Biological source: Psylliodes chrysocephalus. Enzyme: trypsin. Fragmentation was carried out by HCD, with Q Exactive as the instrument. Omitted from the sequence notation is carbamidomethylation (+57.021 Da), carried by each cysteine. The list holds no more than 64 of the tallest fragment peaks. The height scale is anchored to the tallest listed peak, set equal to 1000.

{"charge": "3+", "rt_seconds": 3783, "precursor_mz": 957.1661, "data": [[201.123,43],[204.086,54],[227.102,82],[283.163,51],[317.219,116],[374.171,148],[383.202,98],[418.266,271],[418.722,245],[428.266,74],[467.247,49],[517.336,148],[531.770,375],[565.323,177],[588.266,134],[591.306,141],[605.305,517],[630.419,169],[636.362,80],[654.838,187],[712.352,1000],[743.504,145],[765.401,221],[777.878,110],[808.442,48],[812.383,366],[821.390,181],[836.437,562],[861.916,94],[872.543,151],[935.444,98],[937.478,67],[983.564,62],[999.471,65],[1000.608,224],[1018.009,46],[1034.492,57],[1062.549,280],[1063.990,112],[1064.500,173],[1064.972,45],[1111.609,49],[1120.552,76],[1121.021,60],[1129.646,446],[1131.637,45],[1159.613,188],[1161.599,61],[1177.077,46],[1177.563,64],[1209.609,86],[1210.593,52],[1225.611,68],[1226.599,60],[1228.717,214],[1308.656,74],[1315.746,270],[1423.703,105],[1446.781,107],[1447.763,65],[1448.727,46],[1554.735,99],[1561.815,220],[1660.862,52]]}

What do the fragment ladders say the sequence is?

The precursor at m/z 957.1661 with charge 3+ has a neutral mass of 2868.476 Da.

y ladder (C-terminus first), start = water + proton (19.018):
y ion 317.219: +298.201 = unidentified residues
y ion 418.266: +101.047 = T
y ion 517.336: +99.070 = V
y ion 630.419: +113.083 = L/I
y ion 743.504: +113.085 = L/I
y ion 872.543: +129.039 = E
y ion 1000.608: +128.065 = Q
y ion 1129.646: +129.038 = E
y ion 1228.717: +99.071 = V
y ion 1315.746: +87.029 = S
y ion 1446.781: +131.035 = M
y ion 1561.815: +115.034 = D
From: last y ion; to: whole peptide (MH+); difference: 1307.67 = unidentified residues

b series read N-terminus first; origin at a proton (1.007):
b ion 428.266: +427.259 = unidentified residues
b ion 565.323: +137.057 = H
b ion 636.362: +71.039 = A
b ion 765.401: +129.039 = E
b ion 836.437: +71.036 = A
b ion 1209.609: +373.172 = unidentified residues
b ion 1423.703: +214.094 = perhaps D + V (order unknown)
b ion 1554.735: +131.032 = M

From b 1209.609, y 1561.815 and the neutral mass: 99.07 = V

So far the sequence reads [gap 427.259]HAEA[gap 373.172]VDMSVEQELLVT[gap 298.201], with masses in place of the unread parts. Each L may be isoleucine.

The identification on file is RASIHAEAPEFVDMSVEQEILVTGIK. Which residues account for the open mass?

427.259 Da is RASI, whose residues add up to 427.254.
373.172 Da is PEF, whose residues add up to 373.164.
298.201 Da is GIK, whose residues add up to 298.200.
Calculated mass 2868.469 Da; observed 2868.476 Da.

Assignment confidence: 0.99
Fragment ions: b13²⁺ (712.352) | b8 (836.437) | b11²⁺ (605.305) | y10 (1129.646) | b10²⁺ (531.770) | b15-H2O²⁺ (812.383) | y4 (418.266) | y12 (1315.746) | b8²⁺ (418.722) | y9 (1000.608) | b7 (765.401) | y14 (1561.815) | y11 (1228.717) | b12²⁺ (654.838) | b15²⁺ (821.390) | b5 (565.323) | b19²⁺ M+1 (1064.500) | y6 (630.419) | y8 (872.543) | internal PEF (374.171) | y5 (517.336) | y7 (743.504) | internal PEFVD (588.266) | y3 (317.219) | b19²⁺ (1063.990) | b14²⁺ (777.878) | y13 (1446.781) | b13 (1423.703) | b14 (1554.735) | b17²⁺ (935.444) | b7²⁺ (383.202) | b16-H2O²⁺ (861.916) | b11 (1209.609) | internal PE (227.102) | b6 (636.362) | b12 (1308.656) | b4 (428.266) | b18²⁺ (999.471) | b22²⁺ (1226.599) | b5²⁺ (283.163) | b9²⁺ (467.247) | a8 (808.442) | b21²⁺ (1177.077) | y4-NH3²⁺ (201.123)